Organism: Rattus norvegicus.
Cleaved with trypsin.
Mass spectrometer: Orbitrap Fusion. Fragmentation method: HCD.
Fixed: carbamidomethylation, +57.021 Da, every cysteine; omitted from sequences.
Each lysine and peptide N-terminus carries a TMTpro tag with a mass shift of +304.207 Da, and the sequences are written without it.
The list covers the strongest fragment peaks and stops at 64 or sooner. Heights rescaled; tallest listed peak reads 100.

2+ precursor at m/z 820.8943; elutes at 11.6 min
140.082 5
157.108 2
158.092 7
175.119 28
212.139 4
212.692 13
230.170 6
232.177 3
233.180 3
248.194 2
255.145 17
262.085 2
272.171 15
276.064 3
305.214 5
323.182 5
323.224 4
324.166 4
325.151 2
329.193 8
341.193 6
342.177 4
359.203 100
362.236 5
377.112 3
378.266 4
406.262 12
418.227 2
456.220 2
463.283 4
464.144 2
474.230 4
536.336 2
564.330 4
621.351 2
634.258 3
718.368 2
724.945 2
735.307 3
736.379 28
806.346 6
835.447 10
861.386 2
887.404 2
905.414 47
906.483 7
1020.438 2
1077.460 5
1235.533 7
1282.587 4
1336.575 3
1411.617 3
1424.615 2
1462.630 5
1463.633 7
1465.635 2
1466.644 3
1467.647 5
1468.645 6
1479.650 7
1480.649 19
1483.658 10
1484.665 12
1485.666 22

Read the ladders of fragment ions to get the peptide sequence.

Given a precursor m/z of 820.8943 and a charge of 2+, the neutral mass equals 1639.774 Da.

y ions, from the C-terminus, starting at water plus a proton (19.018):
y1 175.119: +156.101 = R
y2 272.171: +97.052 = P
y3 359.203: +87.032 = S
y4 474.230: +115.027 = D
y5 634.258: +160.028 = C(+57.02)
y6 735.307: +101.049 = T
y7 806.346: +71.039 = A
y8 905.414: +99.068 = V
y9 1020.438: +115.024 = D
y10 1077.460: +57.022 = G
y12 1235.533: +158.073 = a gap (could be A + S, or G + T, in either order)
From the last y ion to the whole peptide (MH+): 405.25 = T with the terminal +304.21

The b series is read from the N-terminus and starts from a proton (1.007):
b1 406.262: +405.255 = T with the terminal +304.21
b2 463.283: +57.021 = G
b3 564.330: +101.047 = T
b4 621.351: +57.021 = G
b5 736.379: +115.028 = D
b6 835.447: +99.068 = V
b7 906.483: +71.036 = A
b 1282.587: +376.104 = a gap (residues unknown)
Gap from the last b ion to MH+ - H2O: 340.18 = a gap (residues unknown)

For the matched peptide, TGTGDVATCDSPR, the calculated mass is 1639.780 Da.

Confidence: 99%
Marked peaks:
m/z 157.108: y1-H2O+
m/z 158.092: y1-NH3+
m/z 175.119: y1+
m/z 255.145: y2-NH3+
m/z 262.085: internal TC
m/z 272.171: y2+
m/z 276.064: internal CD
m/z 305.214: whole tag
m/z 341.193: y3-H2O+
m/z 342.177: y3-NH3+
m/z 359.203: y3+
m/z 377.112: internal TCD
m/z 378.266: a1+
m/z 406.262: b1+
m/z 456.220: y4-H2O+
m/z 463.283: b2+
m/z 464.144: internal TCDS
m/z 474.230: y4+
m/z 536.336: a3+
m/z 564.330: b3+
m/z 621.351: b4+
m/z 634.258: y5+
m/z 718.368: b5-H2O+
m/z 735.307: y6+
m/z 736.379: b5+
m/z 806.346: y7+
m/z 835.447: b6+
m/z 887.404: y8-H2O+
m/z 905.414: y8+
m/z 906.483: b7+
m/z 1020.438: y9+
m/z 1077.460: y10+
m/z 1235.533: y12+
m/z 1282.587: b10+